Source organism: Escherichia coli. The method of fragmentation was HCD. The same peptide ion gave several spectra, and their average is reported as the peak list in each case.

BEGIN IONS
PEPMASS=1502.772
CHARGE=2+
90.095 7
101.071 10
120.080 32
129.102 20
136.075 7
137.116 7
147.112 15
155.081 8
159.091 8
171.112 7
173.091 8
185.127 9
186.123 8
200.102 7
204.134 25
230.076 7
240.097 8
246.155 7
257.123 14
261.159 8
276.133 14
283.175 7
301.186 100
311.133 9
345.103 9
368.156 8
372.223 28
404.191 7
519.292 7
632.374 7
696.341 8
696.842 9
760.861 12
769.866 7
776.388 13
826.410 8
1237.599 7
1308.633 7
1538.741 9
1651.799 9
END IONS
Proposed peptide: GIQITKAANDDLLNSFWLLDSEKGEAR
Confidence: 60%
Other candidates: other, 40%
What each peak is: 101.071 = Imm-Q, 120.080 = Imm-F, 159.091 = Imm-W, 171.112 = b2, 246.155 = y2, 257.123 = int. AAN, 283.175 = int. TKA-H2O, 301.186 = int. TKA, 345.103 = int. NDD, 372.223 = int. TKAA, 776.388 = y7, 826.410 = y14^2, 1651.799 = y14